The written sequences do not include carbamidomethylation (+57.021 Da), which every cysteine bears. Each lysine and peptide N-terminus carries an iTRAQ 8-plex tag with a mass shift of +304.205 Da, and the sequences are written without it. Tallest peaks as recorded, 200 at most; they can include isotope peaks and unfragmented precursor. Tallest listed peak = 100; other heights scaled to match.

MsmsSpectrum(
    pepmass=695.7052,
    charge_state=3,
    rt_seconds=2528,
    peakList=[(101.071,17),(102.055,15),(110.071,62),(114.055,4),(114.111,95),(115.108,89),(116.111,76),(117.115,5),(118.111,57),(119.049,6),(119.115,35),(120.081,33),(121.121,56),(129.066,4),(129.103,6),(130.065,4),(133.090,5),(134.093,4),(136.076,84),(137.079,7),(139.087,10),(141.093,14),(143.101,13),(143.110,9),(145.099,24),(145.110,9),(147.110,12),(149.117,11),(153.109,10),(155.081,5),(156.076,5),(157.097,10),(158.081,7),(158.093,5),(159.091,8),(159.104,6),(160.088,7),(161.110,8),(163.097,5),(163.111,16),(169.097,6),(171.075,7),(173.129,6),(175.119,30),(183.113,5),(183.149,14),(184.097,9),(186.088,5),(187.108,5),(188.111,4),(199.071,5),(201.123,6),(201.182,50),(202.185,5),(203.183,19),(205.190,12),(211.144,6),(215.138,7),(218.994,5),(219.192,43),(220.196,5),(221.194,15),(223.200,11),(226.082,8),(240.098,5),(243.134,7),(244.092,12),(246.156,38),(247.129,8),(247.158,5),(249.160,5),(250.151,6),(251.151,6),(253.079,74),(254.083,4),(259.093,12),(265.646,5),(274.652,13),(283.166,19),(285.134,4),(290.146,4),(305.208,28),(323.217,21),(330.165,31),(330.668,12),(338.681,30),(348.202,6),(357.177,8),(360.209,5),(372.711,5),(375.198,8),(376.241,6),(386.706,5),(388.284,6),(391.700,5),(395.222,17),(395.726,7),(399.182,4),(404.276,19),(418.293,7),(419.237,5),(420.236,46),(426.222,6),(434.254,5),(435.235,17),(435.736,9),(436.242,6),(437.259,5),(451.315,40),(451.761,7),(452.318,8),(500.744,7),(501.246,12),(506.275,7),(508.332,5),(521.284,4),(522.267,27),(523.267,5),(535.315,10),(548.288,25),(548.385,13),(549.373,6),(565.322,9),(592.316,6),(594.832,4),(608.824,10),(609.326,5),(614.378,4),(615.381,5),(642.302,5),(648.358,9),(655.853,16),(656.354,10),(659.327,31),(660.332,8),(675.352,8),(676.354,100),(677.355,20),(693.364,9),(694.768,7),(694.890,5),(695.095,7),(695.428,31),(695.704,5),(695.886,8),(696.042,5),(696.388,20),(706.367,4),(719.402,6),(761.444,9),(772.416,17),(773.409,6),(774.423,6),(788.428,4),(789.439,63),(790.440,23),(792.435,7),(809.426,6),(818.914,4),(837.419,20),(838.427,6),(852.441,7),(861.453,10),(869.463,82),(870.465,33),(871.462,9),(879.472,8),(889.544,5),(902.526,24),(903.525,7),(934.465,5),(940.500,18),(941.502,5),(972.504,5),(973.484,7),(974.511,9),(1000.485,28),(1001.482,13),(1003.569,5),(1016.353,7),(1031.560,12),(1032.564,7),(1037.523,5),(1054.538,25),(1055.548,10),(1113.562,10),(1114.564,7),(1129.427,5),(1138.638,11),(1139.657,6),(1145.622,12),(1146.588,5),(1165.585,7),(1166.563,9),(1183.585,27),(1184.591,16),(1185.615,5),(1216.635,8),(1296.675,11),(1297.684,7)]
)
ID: DQQLIENAPLHFEAR [99%]
Precursor error: -1.0 ppm | Order taken from the database: none
Fragment ions:
ion	m/z
Imm-Q	101.071
Imm-E	102.055
Imm-H	110.071
reporter ion	114.111
reporter ion	115.108
reporter ion	116.111
reporter ion	117.115
reporter ion	118.111
reporter ion	119.115
reporter ion	121.121
y1-17	158.093
AP internal	169.097
y1	175.119
PL-28 internal	183.149
NA internal	186.088
PL internal	211.144
IE-28 internal	215.138
EN-18 internal	226.082
IE internal	243.134
EN internal	244.092
y2	246.156
y2 isotope	247.158
LH internal	251.151
HF internal	285.134
y5^2+	330.165
y5^2+ isotope	330.668
PLH internal	348.202
IEN internal	357.177
y3	375.198
y6^2+	386.706
APLH internal	419.237
b1	420.236
y7^2+	435.235
y7^2+ isotope	435.736
y4	522.267
y4 isotope	523.267
y5-17	642.302
a3	648.358
y5	659.327
y5 isotope	660.332
b3	676.354
b3 isotope	677.355
p^3+	695.704
p^3+ isotope	696.042
a4	761.444
y6	772.416
b11-18^2+	773.409
b4	789.439
b4 isotope	790.440
y7-17	852.441
y7	869.463
y7 isotope	870.465
y7 2nd isotope	871.462
b5	902.526
b5 isotope	903.525
y8	940.500
y8 isotope	941.502
a6	1003.569
b6	1031.560
b6 isotope	1032.564
y9-17	1037.523
y9	1054.538
y9 isotope	1055.548
b7	1145.622
y10-18	1165.585
y10-17	1166.563
y10	1183.585
y10 isotope	1184.591
b8	1216.635
y11	1296.675
y11 isotope	1297.684

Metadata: Sample species: Penaeus vannamei. Sample details: material: hepatopancreas; treatment: white spot syndrome virus infection; time: 12 h post infection. Digestion was done with trypsin. MS/MS acquired on Q Exactive HF.